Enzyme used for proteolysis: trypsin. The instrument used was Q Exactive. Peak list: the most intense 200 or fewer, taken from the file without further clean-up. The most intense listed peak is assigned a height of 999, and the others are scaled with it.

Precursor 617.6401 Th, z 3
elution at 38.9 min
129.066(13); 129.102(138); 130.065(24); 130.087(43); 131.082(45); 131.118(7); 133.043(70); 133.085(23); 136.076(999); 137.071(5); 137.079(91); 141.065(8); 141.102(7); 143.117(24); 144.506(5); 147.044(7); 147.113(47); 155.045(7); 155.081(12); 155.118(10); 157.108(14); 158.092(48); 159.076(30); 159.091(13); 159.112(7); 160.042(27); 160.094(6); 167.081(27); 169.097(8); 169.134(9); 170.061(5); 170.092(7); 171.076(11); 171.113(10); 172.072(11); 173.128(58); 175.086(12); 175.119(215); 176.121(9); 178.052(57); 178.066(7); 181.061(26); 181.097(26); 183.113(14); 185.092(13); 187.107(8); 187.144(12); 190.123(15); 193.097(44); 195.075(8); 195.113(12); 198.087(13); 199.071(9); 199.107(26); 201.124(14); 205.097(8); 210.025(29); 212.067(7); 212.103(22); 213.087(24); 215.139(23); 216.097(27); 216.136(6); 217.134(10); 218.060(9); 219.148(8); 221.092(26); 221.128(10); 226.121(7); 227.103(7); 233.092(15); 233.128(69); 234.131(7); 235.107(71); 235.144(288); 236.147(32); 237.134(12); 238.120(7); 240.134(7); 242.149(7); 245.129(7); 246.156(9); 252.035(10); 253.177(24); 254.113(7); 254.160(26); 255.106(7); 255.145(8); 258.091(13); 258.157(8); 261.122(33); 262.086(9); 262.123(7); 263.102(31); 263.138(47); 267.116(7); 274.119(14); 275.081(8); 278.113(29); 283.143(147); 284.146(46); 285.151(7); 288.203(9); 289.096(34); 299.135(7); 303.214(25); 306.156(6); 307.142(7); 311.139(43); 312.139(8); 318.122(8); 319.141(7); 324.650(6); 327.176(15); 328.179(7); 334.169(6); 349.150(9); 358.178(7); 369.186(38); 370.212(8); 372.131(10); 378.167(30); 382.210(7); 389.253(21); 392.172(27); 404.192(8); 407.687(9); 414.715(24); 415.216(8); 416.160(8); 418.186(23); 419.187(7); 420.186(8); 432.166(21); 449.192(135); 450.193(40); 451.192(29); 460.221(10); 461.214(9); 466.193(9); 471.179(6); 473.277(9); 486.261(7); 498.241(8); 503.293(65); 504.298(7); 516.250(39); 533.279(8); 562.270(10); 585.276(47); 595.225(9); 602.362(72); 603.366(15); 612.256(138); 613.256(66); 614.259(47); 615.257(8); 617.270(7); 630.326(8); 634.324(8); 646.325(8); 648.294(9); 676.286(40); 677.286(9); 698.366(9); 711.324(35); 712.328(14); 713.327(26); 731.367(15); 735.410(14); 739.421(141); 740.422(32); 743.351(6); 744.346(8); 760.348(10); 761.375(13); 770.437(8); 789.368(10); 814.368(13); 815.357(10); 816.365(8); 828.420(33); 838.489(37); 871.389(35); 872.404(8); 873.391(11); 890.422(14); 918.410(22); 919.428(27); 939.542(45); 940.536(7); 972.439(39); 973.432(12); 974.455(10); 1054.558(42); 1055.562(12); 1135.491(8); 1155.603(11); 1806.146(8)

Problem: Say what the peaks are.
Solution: 175.119: y_1 +R; 288.203: y_2 +L; 389.253: y_3 +T; 503.293: y_4 +N; 602.362: y_5 +V; 739.421: y_6 +H; 370.212: y_6²⁺; 838.489: y_7 +V; 939.542: y_8 +T; 1054.558: y_9 +D; 1155.603: y_10 +T; 263.138: b_2 +YV; 378.167: b_3 +D; 157.108: y_1-H2O; 158.092: y_1-NH3; 486.261: y_4-NH3; 245.129: b_2-H2O; 235.144: a_2; 172.072: GN internal; 173.128: TV-CO internal; 183.113: TV-H2O internal; 187.144: TL-CO internal; 198.087: NT-H2O internal; 201.124: TV internal; 205.097: FG internal; 215.139: TL internal; 216.097: NT internal; 235.107: DF-CO internal; 237.134: VH internal; 263.102: DF internal; 319.141: FGN internal; 420.186: FGNT internal; 136.076: Y immonium; 137.079: Y immonium isotope; 176.121: y_1 isotope; 236.147: a_2 isotope; 504.298: y_4 isotope; 603.366: y_5 isotope; 740.422: y_6 isotope; 1055.562: y_9 isotope

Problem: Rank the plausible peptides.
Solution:
1. YVDFGNTDTVHVNTLR 99%

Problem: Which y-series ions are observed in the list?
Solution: y1, y2, y3, y4, y5, y6, y7, y8, y9 and y10.